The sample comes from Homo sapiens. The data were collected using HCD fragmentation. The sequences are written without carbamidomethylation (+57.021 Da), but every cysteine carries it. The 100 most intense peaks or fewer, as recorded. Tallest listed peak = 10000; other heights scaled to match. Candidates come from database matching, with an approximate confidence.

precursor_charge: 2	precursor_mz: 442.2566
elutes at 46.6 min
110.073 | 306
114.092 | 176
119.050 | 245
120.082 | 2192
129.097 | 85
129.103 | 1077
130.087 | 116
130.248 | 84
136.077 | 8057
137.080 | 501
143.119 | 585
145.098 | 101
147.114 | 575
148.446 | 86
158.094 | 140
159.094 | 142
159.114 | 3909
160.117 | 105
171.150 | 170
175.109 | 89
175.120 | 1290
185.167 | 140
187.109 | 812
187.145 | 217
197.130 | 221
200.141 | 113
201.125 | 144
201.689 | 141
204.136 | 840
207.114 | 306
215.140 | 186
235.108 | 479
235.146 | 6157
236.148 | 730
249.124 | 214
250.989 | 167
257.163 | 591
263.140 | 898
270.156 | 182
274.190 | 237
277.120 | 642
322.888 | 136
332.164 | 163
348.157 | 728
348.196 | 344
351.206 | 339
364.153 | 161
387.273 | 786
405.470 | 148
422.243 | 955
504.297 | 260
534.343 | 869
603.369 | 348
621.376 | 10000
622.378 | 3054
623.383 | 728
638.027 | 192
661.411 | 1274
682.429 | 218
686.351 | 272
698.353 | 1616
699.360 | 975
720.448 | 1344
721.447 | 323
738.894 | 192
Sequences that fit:
* YVSFIVR | high, 99%
Modifications: none
Theoretical neutral mass: 882.4963 Da
Matched intensity: 75%
Order not fixed by the main ion series: none
Fragment assignments:
  120.082 F immonium
  136.077 Y immonium
  137.080 Y immonium isotope
  158.094 y(1)-NH3
  159.114 internal VS-CO
  160.117 internal VS-CO isotope
  175.120 y(1)
  187.109 internal VS
  207.114 internal SF-CO
  235.108 internal SF
  235.146 a(2)
  236.148 a(2) isotope
  257.163 y(2)-NH3
  263.140 b(2)
  274.190 y(2)
  332.164 b(3)-H2O
  348.196 internal SFI
  387.273 y(3)
  534.343 y(4)
  603.369 y(5)-H2O
  621.376 y(5)
  622.378 y(5) isotope
  623.383 y(5) 2nd isotope
  720.448 y(6)
  721.447 y(6) isotope